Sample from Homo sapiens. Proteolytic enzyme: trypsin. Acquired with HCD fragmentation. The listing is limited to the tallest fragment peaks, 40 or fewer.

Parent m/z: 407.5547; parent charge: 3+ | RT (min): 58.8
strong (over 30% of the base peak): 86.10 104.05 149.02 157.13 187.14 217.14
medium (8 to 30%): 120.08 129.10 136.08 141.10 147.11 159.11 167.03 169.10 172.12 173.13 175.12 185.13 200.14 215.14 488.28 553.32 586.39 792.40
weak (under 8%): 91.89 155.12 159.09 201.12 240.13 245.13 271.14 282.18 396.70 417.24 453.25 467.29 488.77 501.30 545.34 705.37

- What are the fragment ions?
  175.12 [y1 +R], 417.24 [y3 +LE], 545.34 [y4 +K], 705.37 [y5 +C[Carbamidomethyl]], 792.40 [y6 +S], 396.70 [y6²⁺], 453.25 [y7²⁺ +L], 245.13 [b2 +ML], 217.14 [a2], 157.13 [internal LA-CO], 173.13 [internal LS-CO], 185.13 [internal LA], 201.12 [internal LS], 86.10 [L/I immonium], 104.05 [M immonium]

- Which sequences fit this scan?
  MLALSC[Carbamidomethyl]KLER (confidence 0.99)

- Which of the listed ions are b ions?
  b2.